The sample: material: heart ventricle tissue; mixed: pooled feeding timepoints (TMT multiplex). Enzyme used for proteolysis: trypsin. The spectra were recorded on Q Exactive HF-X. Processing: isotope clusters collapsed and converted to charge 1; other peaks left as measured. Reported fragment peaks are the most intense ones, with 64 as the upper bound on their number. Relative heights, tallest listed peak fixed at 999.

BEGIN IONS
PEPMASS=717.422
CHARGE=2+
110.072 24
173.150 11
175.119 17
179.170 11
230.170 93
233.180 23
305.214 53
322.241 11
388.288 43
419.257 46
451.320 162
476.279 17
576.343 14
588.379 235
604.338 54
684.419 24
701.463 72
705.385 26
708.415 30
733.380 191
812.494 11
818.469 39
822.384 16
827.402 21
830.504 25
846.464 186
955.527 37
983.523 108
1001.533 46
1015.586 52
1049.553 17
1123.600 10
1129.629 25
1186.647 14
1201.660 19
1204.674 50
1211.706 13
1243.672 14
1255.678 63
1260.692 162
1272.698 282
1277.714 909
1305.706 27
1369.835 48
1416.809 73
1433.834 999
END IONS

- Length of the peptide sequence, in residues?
  It contains 7 residues.

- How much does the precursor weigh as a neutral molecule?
  Mass (neutral) 1432.829 Da, computed as (m/z − 1.00728) × 2.

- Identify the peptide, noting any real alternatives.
    [TMTpro]-NGQEIHK[TMTpro], 99%

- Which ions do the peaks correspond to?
  1433.834 p
588.379 y2
733.380 b4
846.464 b5
451.320 y1
983.523 b6
701.463 y3
604.338 b3
305.214 tag ion
1015.586 y6
419.257 b1
818.469 a5
955.527 a6
708.415 p-H2O²⁺
705.385 a4
830.504 y4
110.072 immonium H
476.279 b2
576.343 a3
812.494 y4-H2O

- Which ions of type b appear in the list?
  b1, b2, b3, b4, b5 and b6.

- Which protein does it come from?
  Titin (TTN, A0A9F5I8Y1), residues 11612 to 11618.

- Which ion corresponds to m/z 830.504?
  The peak at m/z 830.504 comes from y4, that is, the last 4 residues (EIHK), charge 1+.